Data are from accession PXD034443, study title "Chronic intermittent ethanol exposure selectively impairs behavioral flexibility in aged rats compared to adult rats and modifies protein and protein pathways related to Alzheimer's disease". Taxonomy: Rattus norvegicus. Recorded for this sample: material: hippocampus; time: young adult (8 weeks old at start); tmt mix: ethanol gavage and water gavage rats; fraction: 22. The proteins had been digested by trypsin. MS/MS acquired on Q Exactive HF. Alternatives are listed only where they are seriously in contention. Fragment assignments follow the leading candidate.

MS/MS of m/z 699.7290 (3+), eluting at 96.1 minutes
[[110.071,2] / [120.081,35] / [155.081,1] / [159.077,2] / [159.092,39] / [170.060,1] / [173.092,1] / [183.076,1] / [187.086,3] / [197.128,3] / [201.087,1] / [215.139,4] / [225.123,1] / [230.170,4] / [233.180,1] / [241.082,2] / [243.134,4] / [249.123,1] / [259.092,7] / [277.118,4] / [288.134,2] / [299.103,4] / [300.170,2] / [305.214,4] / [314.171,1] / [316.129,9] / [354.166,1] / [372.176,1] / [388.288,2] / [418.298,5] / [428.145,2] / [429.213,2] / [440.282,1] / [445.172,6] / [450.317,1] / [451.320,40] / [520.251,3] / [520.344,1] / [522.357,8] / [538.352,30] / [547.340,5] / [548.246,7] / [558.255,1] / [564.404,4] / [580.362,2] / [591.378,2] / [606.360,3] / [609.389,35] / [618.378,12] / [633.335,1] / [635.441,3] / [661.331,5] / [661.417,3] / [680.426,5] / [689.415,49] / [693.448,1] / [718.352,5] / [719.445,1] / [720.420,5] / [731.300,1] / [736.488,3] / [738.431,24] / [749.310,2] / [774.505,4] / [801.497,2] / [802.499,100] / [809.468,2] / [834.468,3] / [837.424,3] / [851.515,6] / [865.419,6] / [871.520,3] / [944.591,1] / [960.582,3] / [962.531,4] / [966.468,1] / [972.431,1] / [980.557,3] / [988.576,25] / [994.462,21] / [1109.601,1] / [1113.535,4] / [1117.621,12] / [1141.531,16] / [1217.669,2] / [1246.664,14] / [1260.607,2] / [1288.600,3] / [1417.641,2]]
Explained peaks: 451.320: y1+ +K[TMTpro] | 538.352: y2+ +S | 609.389: y3+ +A | 738.431: y4+ +E | 851.515: y5+ +I | 980.557: y6+ +E | 1109.601: y7+ +E | 418.298: b1+ +[TMTpro]-I | 547.340: b2+ +E | 618.378: b3+ +A | 689.415: b4+ +A | 802.499: b5+ +L | 988.576: b6+ +W | 1117.621: b7+ +E | 1246.664: b8+ +E | 520.344: y2-H2O+ | 591.378: y3-H2O+ | 720.420: y4-H2O+ | 661.417: a4+ | 774.505: a5+ | 960.582: a6+ | 159.077: int. AS | 173.092: int. EA-CO | 183.076: int. EA-H2O | 201.087: int. EA | 215.139: int. EI-CO | 225.123: int. EI-H2O | 241.082: int. EE-H2O | 243.134: int. EI | 259.092: int. EE | 288.134: int. WE-CO | 300.170: int. LW | 314.171: int. IEA | 316.129: int. WE | 354.166: int. EEI-H2O | 372.176: int. EEI | 429.213: int. LWE | 445.172: int. WEE | 558.255: int. LWEE | 159.092: immonium W | 305.214: intact tag
Suggested sequence: [TMTpro]-IEAALWEEIEASK[TMTpro]
Probability: 99%
Alternative assignments: none
Formula: C83[13C]14H155N17[15N]4O29
Precursor error: +0.0 ppm
Explained intensity: 70%
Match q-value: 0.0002
From protein: Large ribosomal subunit protein bL19m (Mrpl19, A6IAH2)
Location: 278-290